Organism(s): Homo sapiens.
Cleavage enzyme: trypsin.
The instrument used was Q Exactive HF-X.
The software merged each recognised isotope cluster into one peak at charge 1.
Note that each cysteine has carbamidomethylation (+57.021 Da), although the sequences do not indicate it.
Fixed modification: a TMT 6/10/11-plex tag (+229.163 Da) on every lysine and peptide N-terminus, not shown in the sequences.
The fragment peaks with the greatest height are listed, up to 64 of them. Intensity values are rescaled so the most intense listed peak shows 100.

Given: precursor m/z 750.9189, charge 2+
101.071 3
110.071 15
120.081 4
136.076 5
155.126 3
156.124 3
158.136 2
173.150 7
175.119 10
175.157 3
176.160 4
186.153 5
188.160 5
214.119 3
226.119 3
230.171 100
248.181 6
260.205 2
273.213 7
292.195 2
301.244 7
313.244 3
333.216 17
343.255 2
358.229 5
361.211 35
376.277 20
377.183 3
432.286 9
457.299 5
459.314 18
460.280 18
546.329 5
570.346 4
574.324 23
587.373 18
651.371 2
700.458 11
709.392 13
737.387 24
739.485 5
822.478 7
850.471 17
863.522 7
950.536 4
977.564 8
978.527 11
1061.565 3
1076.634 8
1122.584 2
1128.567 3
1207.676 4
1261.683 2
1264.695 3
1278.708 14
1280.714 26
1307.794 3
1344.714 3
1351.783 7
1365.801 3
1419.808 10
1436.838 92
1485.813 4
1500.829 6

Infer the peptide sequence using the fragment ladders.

Converting the precursor at m/z 750.9189 (2+) to neutral mass gives 1499.823 Da.

The b ions, taken from the N-terminus, build up from a proton (1.007):
b1 361.211: +360.204 = M with the terminal +229.16
b2 460.280: +99.069 = V
b3 574.324: +114.044 = N
b4 737.387: +163.063 = Y
b5 850.471: +113.084 = L/I
b6 978.527: +128.056 = Q
Step from the final b ion to the whole peptide (MH+ - H2O): 504.29 = maybe K(+229.16) + M(+15.99); order not shown

So far the sequence reads MVNYLQ[gap 504.29], with masses in place of the unread parts. L is written for L/I.

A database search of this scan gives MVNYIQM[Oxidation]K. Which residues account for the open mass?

- M[Oxidation]K[TMT6plex]: calculated 504.293, observed 504.29
Calculated mass 1499.825 Da; observed 1499.823 Da.

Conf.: high, 99%
Ion assignments: immonium Q (101.071) | immonium Y (136.076) | intact tag (230.171) | a1 (333.216) | b1 (361.211) | y1 (376.277) | int. VNY (377.183) | a2 (432.286) | y2-CH4SO (459.314) | b2 (460.280) | a3 (546.329) | b3 (574.324) | y3-CH4SO (587.373) | y3 (651.371) | y4-CH4SO (700.458) | a4 (709.392) | b4 (737.387) | a5 (822.478) | b5 (850.471) | y5-CH4SO (863.522) | a6 (950.536) | y6-CH4SO (977.564) | b6 (978.527) | b7-CH4SO (1061.565) | y7-CH4SO (1076.634) | precursor (1500.829)